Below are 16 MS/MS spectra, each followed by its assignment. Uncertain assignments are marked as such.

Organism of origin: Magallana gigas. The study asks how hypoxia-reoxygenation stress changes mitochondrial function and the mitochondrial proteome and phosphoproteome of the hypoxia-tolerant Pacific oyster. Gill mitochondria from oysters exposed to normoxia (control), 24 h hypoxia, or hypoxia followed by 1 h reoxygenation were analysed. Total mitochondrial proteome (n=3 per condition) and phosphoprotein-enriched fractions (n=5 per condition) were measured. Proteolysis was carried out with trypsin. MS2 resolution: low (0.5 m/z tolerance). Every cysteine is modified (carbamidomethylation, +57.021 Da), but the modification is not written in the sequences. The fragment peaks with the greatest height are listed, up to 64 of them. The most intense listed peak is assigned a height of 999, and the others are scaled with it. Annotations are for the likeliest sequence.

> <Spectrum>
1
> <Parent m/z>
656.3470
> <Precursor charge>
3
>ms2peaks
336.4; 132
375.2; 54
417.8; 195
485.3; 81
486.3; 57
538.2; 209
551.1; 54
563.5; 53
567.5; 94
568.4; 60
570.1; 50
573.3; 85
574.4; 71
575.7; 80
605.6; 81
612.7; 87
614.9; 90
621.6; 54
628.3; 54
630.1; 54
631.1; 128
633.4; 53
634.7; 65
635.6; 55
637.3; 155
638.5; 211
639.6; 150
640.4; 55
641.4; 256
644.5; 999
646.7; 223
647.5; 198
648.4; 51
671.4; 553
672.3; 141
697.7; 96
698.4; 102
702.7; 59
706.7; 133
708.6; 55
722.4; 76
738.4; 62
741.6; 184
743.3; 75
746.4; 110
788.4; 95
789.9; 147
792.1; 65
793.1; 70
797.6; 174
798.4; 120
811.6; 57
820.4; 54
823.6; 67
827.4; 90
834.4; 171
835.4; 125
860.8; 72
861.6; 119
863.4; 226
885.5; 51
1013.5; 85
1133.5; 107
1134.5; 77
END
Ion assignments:
671.4 y6
336.4 y6^2+
834.4 y7 +Y
417.8 y7^2+
612.7 y11^2+
741.6 y14^2+ +SGL
573.3 b6
743.3 b8 +GL
1133.5 b12
567.5 b12^2+
811.6 b16^2+
697.7 b14^2+ or y13^2+
672.3 y6 isotope
1134.5 b12 isotope
Interpretation: ASTILSGLYAGVYPLDNGR
Confidence: 0.90
Not ruled out: none

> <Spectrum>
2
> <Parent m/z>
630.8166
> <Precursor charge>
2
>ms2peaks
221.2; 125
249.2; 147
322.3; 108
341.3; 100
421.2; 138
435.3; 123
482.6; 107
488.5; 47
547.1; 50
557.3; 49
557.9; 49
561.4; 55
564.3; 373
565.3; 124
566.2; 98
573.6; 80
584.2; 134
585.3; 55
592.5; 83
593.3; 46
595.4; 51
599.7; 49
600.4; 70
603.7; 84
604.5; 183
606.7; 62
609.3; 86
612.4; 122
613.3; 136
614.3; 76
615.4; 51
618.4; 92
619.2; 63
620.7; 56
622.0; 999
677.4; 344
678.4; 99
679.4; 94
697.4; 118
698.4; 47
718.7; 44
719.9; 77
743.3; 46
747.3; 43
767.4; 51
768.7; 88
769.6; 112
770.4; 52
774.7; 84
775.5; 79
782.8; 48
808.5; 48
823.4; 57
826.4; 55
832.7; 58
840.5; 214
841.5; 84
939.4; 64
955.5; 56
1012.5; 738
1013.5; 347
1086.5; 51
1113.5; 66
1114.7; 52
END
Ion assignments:
322.3 y2 +FR
435.3 y3 +L
564.3 y4 +E
677.4 y5 +I
840.5 y6 +Y
955.5 y7 +D
1012.5 y8 +G
1113.5 y9 +T
557.3 y9^2+
249.2 b2 +FT
421.2 b4 +GD
584.2 b5 +Y
697.4 b6 +I
826.4 b7 +E
939.4 b8 +L
1086.5 b9 +F
823.4 y6-NH3
808.5 b7-H2O
221.2 a2
622.0 p-H2O^2+
565.3 y4 isotope
585.3 b5 isotope
678.4 y5 isotope
698.4 b6 isotope
841.5 y6 isotope
1013.5 y8 isotope
1114.7 y9 isotope
Interpretation: FTGDYIELFR
Confidence: 0.99
Not ruled out: none

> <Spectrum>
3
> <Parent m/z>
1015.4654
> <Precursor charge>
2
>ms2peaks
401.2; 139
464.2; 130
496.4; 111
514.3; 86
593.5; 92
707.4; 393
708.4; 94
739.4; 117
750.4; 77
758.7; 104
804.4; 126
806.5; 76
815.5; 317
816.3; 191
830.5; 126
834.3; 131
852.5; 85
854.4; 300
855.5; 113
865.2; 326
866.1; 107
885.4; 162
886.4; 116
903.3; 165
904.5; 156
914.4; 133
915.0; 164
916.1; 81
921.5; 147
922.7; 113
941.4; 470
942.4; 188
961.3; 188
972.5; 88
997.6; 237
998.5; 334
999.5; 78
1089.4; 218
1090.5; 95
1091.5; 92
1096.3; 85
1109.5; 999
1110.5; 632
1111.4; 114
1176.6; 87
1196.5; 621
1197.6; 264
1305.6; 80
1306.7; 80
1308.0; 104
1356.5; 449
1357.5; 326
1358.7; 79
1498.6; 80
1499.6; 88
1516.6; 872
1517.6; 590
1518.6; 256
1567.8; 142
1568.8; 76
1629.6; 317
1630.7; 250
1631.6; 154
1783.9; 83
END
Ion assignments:
464.2 y4
707.4 y6 +NE
854.4 y7 +F
941.4 y8 +S
1109.5 y10 +PA
1196.5 y11 +S
1356.5 y12 +C
1516.6 y13 +C
758.7 y13^2+
1629.6 y14 +I
815.5 y14^2+
865.2 y15^2+ +V
914.4 y16^2+ +V
401.2 b4
514.3 b5 +I
834.3 b7 +CC
921.5 b8 +S
1089.4 b10 +PA
1176.6 b11 +S
1498.6 y13-H2O
1499.6 y13-NH3
496.4 b5-H2O
903.3 b8-H2O
1305.6 b12-H2O
708.4 y6 isotope
855.5 y7 isotope
942.4 y8 isotope
1090.5 b10 isotope
1110.5 y10 isotope
1197.6 y11 isotope
1306.7 b12-H2O isotope
1357.5 y12 isotope
1517.6 y13 isotope
1630.7 y14 isotope
Interpretation: TTVVICCSPASFNESETK
Confidence: 0.99
Not ruled out: none

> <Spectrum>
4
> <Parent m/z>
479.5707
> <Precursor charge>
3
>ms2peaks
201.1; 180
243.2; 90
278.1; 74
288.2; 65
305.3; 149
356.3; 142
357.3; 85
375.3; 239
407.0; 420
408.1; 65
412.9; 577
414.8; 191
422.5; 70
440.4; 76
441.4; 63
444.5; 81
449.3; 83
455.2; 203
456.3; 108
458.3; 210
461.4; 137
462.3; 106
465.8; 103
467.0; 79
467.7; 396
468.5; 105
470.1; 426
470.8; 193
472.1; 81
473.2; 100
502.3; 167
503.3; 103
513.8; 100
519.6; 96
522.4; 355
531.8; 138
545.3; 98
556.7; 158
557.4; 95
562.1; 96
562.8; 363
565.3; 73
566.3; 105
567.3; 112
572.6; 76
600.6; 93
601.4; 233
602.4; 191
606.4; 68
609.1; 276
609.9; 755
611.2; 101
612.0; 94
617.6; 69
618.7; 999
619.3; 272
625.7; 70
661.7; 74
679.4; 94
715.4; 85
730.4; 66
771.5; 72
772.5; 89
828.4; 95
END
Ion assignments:
375.3 y3 +AER
522.4 y4 +F
412.9 y8^2+
470.1 y9^2+ +D
513.8 y10^2+ +S
618.7 y12^2+ +PL
201.1 b2 +VT
828.4 b9
414.8 b9^2+
458.3 b10^2+ +S
531.8 b11^2+ +F
567.3 b12^2+ +A
Interpretation: VTPLSDSGASFAER
Confidence: 0.99
Not ruled out: none

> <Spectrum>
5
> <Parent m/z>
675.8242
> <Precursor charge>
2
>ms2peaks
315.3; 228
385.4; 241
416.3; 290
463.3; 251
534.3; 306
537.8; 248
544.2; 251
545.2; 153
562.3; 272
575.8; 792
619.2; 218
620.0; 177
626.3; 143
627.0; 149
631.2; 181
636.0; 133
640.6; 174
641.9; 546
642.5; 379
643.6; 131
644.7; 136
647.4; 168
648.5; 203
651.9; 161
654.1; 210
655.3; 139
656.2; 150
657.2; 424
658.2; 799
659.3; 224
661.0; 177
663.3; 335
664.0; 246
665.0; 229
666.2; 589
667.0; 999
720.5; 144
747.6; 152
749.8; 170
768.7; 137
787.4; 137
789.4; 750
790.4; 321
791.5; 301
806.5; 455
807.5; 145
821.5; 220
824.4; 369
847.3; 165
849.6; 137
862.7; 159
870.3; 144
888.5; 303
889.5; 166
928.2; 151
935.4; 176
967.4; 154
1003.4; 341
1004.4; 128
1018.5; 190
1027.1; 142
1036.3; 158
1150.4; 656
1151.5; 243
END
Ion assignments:
315.3 y3 +PAK
416.3 y4 +T
789.4 y7 +DEE
888.5 y8 +V
1003.4 y9 +D
1150.4 y10 +F
575.8 y10^2+
463.3 b4
562.3 b5 +V
806.5 b7 +DE
935.4 b8 +E
1036.3 b9 +T
544.2 b5-H2O
1018.5 b9-H2O
534.3 a5
667.0 p-H2O^2+
790.4 y7 isotope
807.5 b7 isotope
889.5 y8 isotope
1004.4 y9 isotope
1151.5 y10 isotope
Interpretation: VTFDVDEETPAK
Confidence: 0.99
Not ruled out: none

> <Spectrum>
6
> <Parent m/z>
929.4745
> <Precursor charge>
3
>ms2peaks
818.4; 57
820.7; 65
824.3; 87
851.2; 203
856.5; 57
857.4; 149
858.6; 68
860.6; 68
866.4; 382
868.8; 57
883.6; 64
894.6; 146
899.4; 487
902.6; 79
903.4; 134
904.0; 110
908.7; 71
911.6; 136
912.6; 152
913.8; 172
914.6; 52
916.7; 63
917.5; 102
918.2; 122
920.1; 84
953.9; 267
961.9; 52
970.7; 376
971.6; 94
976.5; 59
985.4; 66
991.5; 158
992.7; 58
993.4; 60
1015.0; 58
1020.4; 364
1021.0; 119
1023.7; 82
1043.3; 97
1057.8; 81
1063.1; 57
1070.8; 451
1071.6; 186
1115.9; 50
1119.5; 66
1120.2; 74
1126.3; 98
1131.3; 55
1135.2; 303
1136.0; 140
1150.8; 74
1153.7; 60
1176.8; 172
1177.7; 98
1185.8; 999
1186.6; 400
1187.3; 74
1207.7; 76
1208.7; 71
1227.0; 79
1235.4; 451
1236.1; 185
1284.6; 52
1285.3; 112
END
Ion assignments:
1023.7 y8
913.8 y15^2+
970.7 y16^2+ +N
1020.4 y17^2+ +V
1070.8 y18^2+ +T
1135.2 y19^2+ +E
1185.8 y20^2+ +T
1235.4 y21^2+ +V
Interpretation: FAVVTETVNWDTLTADHPWLLTEK
Confidence: 0.90
Not ruled out: none

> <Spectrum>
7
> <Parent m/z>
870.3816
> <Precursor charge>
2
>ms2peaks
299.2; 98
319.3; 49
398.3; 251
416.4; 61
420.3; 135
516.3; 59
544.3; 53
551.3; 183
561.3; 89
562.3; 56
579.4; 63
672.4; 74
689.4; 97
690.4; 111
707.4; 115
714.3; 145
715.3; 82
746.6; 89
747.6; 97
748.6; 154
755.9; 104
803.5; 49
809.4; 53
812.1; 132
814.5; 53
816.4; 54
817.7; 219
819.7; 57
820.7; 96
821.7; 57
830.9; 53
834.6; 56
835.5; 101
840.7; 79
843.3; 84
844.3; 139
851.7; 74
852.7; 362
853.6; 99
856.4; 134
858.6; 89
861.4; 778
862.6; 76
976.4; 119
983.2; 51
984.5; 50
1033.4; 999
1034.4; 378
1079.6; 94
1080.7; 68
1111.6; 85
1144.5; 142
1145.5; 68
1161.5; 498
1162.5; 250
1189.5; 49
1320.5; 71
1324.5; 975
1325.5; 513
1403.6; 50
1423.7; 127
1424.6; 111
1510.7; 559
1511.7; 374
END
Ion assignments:
319.3 y3 +GDK
420.3 y4 +T
551.3 y5 +M
714.3 y6 +Y
976.4 y8 +DF
1033.4 y9 +G
1161.5 y10 +Q
1324.5 y11 +Y
1423.7 y12 +V
1510.7 y13 +S
755.9 y13^2+
416.4 b4
579.4 b5 +Y
707.4 b6 +Q
1189.5 b10
1320.5 b11 +M
843.3 y7-H2O
1144.5 y10-NH3
299.2 b3-H2O
398.3 b4-H2O
561.3 b5-H2O
689.4 b6-H2O
690.4 b6-NH3
1403.6 b12-H2O
715.3 y6 isotope
1034.4 y9 isotope
1145.5 y10-NH3 isotope
1162.5 y10 isotope
1325.5 y11 isotope
1424.6 y12 isotope
1511.7 y13 isotope
Interpretation: TQSVYQGDFYMTGDK
Confidence: 0.99
Not ruled out: none

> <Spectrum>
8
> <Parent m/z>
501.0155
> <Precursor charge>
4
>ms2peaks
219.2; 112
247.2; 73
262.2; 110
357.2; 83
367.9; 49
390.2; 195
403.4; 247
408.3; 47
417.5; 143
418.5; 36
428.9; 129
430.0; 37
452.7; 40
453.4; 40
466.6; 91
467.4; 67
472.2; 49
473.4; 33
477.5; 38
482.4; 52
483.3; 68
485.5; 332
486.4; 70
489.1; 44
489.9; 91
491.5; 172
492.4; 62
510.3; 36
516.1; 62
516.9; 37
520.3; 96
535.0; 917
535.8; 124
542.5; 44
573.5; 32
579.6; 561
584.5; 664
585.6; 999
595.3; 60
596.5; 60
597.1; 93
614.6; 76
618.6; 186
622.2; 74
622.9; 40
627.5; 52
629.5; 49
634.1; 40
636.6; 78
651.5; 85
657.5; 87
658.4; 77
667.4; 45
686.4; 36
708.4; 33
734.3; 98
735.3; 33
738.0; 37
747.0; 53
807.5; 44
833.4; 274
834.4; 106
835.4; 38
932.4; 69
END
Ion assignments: no assignments
Interpretation: no reliable match

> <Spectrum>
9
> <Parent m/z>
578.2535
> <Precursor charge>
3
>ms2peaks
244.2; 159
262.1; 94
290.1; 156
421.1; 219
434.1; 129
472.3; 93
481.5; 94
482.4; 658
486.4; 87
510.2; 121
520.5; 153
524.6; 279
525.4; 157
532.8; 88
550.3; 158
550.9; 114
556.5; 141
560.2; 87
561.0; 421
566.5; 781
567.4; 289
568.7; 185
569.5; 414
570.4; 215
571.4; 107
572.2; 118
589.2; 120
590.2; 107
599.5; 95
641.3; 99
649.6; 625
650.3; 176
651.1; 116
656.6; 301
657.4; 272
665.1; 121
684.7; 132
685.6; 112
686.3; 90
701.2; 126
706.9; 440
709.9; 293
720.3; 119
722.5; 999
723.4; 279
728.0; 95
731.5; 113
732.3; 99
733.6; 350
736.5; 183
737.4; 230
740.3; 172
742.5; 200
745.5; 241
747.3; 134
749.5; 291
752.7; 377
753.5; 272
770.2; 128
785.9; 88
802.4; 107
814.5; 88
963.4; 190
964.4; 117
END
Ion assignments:
244.2 y2 +PK
510.2 y4 +HE
737.4 y6 +NI
963.4 y8 +PE
482.4 y8^2+
656.6 y10^2+ +YW
722.5 y11^2+ +M
290.1 b2 +CE
421.1 b3 +M
770.2 b5 +YW
745.5 b11^2+
262.1 a2
434.1 b6^2+ or y7^2+
964.4 y8 isotope
Interpretation: CEMYWPENIHEPK
Confidence: 0.99
Not ruled out: none

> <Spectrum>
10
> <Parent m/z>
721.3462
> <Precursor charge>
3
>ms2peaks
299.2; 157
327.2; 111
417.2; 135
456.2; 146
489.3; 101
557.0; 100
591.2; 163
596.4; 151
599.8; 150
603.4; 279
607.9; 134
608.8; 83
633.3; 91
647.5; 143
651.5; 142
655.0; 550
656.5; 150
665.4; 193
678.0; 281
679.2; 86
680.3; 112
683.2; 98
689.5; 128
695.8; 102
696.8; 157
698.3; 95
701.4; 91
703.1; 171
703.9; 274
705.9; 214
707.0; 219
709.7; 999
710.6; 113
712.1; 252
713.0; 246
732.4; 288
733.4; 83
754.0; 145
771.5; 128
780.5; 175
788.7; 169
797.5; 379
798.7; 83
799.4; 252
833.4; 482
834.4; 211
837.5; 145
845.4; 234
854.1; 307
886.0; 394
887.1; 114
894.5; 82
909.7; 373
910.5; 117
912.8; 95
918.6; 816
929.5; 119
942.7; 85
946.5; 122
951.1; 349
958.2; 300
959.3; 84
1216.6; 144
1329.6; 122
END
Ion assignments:
489.3 y4
603.4 y5 +N
732.4 y6 +E
833.4 y7 +T
417.2 y7^2+
946.5 y8 +L
689.5 y12^2+
754.0 y13^2+ +E
797.5 y14^2+ +S
854.1 y15^2+ +I
918.6 y16^2+ +E
327.2 b2 +YY
456.2 b3 +E
1216.6 b10
1329.6 b11 +L
665.4 b11^2+
780.5 b13^2+ +TE
837.5 b14^2+ +N
894.5 b15^2+ +N
951.1 b16^2+ +I
929.5 y8-NH3
909.7 y16-H2O^2+
707.0 b12-H2O^2+
771.5 b13-H2O^2+
299.2 a2
656.5 b5 or b11-H2O^2+
733.4 y6 isotope
834.4 y7 isotope
Interpretation: YYEISEKDSTLTENNISR
Confidence: 0.99
Not ruled out: none

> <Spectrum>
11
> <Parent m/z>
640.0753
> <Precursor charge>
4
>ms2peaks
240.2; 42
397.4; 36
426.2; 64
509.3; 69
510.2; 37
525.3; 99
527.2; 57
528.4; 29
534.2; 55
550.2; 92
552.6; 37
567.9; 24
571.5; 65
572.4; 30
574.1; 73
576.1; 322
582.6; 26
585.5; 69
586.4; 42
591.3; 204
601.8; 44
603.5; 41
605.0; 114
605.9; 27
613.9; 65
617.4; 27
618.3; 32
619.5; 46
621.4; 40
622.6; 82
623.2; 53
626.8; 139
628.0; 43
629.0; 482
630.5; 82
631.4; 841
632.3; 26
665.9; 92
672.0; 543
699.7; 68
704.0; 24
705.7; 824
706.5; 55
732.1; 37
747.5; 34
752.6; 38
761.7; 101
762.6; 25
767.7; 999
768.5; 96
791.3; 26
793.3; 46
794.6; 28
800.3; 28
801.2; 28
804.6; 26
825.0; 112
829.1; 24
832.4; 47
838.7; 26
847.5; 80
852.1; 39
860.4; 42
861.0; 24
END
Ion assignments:
793.3 y7
591.3 y15^3+
672.0 y17^3+ +EL
705.7 y18^3+ +T
767.7 y19^3+ +W
629.0 y16^3+ or b10-H2O^2+
Interpretation: EQWTELDEDKLYLTPHVEAIK
Confidence: 0.99
Not ruled out: none

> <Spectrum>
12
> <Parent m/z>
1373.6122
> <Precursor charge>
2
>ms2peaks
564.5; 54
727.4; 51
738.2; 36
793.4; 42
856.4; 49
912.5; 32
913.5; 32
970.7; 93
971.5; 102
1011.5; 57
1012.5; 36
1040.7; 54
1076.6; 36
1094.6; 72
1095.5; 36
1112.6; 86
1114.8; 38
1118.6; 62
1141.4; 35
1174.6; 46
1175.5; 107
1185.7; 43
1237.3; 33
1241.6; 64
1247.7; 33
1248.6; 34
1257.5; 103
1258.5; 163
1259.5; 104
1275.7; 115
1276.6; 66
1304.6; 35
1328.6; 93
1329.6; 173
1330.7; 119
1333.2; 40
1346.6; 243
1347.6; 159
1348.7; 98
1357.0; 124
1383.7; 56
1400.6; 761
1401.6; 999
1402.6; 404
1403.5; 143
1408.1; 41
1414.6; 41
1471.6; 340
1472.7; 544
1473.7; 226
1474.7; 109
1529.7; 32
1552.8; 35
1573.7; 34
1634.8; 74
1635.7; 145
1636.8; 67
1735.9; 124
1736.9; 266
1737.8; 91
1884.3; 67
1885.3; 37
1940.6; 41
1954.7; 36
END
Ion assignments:
564.5 y4
727.4 y5 +Y
856.4 y6 +E
970.7 y7 +N
1174.6 y9 +GF
1400.6 y11 +PE
1471.6 y12 +A
1634.8 y13 +Y
1735.9 y14 +T
793.4 b8
1011.5 b10 +AF
1112.6 b11 +T
1275.7 b12 +Y
1346.6 b13 +A
1383.7 y11-NH3
1094.6 b11-H2O
1328.6 b13-H2O
1257.5 b12-H2O or y22-H2O^2+
1012.5 b10 isotope
1095.5 b11-H2O isotope
1276.6 b12 isotope
1347.6 b13 isotope
Interpretation: VDYAAASDAFTYAPEGFNEYFNQR
Confidence: 0.90
Not ruled out: none

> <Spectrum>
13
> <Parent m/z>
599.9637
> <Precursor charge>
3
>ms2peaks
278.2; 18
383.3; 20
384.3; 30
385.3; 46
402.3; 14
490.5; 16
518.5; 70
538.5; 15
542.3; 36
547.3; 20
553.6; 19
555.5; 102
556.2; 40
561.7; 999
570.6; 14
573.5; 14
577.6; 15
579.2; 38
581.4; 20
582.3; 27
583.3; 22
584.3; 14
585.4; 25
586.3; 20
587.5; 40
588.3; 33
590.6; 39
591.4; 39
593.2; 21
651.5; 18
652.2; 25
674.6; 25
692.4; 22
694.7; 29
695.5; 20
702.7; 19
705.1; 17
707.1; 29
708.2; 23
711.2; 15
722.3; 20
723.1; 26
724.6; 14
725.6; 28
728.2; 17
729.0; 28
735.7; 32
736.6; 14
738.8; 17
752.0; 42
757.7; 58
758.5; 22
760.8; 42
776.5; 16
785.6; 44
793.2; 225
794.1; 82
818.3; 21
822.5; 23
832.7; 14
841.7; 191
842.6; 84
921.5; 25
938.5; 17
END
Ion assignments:
579.2 y4
692.4 y5 +L
760.8 y13^2+
818.3 b7
Interpretation: NYVQAEISNSLQEFR
Confidence: 0.99
Not ruled out: none

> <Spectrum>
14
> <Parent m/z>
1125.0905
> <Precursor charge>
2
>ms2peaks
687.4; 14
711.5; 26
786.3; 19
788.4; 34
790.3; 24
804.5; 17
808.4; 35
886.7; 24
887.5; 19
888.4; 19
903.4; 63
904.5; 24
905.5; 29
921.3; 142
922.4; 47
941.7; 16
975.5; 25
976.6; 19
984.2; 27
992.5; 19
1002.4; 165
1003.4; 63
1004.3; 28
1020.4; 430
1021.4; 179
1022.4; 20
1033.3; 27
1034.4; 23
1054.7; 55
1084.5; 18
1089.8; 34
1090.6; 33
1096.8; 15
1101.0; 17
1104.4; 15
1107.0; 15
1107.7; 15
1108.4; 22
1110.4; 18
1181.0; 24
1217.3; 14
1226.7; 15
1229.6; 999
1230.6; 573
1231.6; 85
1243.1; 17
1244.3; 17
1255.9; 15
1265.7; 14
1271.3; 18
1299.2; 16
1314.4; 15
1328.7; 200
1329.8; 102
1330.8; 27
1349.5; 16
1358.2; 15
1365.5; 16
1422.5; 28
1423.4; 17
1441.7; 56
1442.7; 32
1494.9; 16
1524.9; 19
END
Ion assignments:
1229.6 y11
1328.7 y12 +V
1441.7 y13 +L
808.4 b7
921.3 b8 +L
1020.4 b9 +V
790.3 b7-H2O
903.4 b8-H2O
1002.4 b9-H2O
904.5 b8-H2O isotope
922.4 b8 isotope
1021.4 b9 isotope
1230.6 y11 isotope
1329.8 y12 isotope
1442.7 y13 isotope
Interpretation: DTFTDDLLVPVFQAVLQEAK
Confidence: 0.90
Not ruled out: none

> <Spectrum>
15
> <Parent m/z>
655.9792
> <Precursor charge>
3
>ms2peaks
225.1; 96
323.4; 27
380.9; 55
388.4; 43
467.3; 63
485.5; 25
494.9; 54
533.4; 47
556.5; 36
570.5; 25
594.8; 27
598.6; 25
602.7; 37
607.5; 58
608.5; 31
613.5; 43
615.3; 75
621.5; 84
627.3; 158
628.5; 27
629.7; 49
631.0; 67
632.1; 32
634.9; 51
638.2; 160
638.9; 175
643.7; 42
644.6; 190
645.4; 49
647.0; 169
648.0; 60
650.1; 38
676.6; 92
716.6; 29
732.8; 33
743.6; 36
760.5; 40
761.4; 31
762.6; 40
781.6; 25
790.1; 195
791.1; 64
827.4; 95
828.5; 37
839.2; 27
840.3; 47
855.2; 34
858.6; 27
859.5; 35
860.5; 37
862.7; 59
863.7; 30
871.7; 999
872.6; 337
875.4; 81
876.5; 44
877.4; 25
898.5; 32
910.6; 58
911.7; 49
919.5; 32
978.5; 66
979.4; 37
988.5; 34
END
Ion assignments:
760.5 y6
875.4 y7 +D
988.5 y8 +I
494.9 y8^2+
676.6 y11^2+ +FSE
790.1 y13^2+ +NI
871.7 y14^2+ +Y
225.1 b2 +SH
615.3 b5 +YNI
978.5 b8 +FSE
627.3 y5-H2O or y15^3+
876.5 y7 isotope
979.4 b8 isotope
Interpretation: SHYNIFSEIDDQNKQK
Confidence: 0.99
Not ruled out: none

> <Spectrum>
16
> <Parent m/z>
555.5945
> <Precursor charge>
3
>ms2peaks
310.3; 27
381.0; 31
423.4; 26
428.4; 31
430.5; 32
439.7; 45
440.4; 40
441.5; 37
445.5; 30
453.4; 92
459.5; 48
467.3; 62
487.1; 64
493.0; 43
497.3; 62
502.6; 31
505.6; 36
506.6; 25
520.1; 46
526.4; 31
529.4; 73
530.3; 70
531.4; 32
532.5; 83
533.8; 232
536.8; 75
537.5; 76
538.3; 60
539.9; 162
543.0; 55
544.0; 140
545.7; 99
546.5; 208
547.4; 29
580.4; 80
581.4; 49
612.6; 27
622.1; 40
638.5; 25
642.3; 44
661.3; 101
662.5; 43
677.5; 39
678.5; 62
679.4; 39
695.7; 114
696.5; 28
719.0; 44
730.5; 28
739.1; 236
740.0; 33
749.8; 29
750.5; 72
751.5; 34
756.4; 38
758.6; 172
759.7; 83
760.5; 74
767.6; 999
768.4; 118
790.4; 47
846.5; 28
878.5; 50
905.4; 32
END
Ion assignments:
310.3 y2 +YK
423.4 y3 +L
695.7 y11^2+
739.1 y12^2+ +S
767.6 y13^2+ +G
790.4 b7
905.4 b8 +D
453.4 b8^2+
758.6 y13-H2O^2+
661.3 y5 or b6
Interpretation: MGSNDREDVTHLYK
Confidence: 0.99
Not ruled out: none